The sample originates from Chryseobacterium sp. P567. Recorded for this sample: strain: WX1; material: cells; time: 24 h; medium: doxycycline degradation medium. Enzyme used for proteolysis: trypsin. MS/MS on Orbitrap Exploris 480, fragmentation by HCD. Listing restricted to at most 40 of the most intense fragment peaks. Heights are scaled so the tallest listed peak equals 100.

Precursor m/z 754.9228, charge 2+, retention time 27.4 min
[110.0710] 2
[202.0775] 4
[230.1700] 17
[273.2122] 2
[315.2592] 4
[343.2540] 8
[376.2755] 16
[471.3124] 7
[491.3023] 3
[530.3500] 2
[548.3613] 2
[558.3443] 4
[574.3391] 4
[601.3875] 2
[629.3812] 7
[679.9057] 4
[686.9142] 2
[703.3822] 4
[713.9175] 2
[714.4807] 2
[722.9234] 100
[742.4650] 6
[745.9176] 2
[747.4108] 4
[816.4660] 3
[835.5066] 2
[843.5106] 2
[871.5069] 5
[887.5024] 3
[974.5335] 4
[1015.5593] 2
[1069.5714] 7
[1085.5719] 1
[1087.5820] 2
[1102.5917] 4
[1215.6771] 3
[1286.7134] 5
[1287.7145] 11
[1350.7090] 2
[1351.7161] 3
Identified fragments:
- prec-64^2, 722.92
- cleaved tag, 230.17
- y(1), 376.28
- b(1), 343.25
- b(2), 471.31
- b(4), 629.38
- b(8)-64, 1069.57
- b(5), 742.47
- b(6), 871.51
- a(1), 315.26
- y(4)-64, 703.38
- y(7)-64, 974.53
- y(8)-64, 1102.59
- b(3), 558.34
- y(3)-64, 574.34
- y(5)-64, 816.47
- y(6)-64, 887.50
- y(2), 491.30
- a(6), 843.51
- prec-18^2, 745.92
- a(4), 601.39
- a(3), 530.35
First choice: (+229.16)-LQSAIEM(+15.99)DK(+229.16) (near certain, 99%)
Elemental formula: C59[13C]8H115N13[15N]2O21S
Calculated mass: 1507.8322 Da
Precursor mass error: -0.7 ppm
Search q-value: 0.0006
Residues whose order the peaks leave open: none